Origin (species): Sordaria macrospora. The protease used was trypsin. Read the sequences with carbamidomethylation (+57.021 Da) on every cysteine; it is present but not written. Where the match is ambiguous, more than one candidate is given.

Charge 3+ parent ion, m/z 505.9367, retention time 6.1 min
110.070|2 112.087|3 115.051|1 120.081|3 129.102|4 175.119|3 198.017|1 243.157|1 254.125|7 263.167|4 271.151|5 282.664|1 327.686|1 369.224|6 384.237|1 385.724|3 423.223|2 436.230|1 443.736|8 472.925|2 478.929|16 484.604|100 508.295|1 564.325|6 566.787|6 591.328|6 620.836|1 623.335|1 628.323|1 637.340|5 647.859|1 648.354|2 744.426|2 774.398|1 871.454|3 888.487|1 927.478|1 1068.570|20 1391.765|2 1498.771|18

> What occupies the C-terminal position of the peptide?
The residue is arginine (R).

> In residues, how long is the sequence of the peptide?
Residues: 13.

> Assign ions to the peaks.
175.119 is y1; 369.224 is y3; 263.167 is y4^2; 327.686 is y5^2; 888.487 is y7; 566.787 is y9^2; 623.335 is y10^2; 115.051 is b2; 271.151 is b3; 384.237 is b4; 628.323 is b6; 508.295 is y4-NH3; 637.340 is y5-NH3; 774.398 is y6-NH3; 871.454 is y7-NH3; 436.230 is y7-NH3^2; 1068.570 is y9-CH4SO; 591.328 is y10-CH4SO^2; 254.125 is b3-NH3; 564.325 is b6-CH4SO; 927.478 is b9-CH4SO; 243.157 is a3; 484.604 is parent-CH4SO^3; 110.070 is Imm-H; 112.087 is Imm-R-NH3

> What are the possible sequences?
1. GGRLPM(ox)PHERPPR (confidence 99%)

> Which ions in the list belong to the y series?
y1, y3, y4, y5, y7, y9 and y10.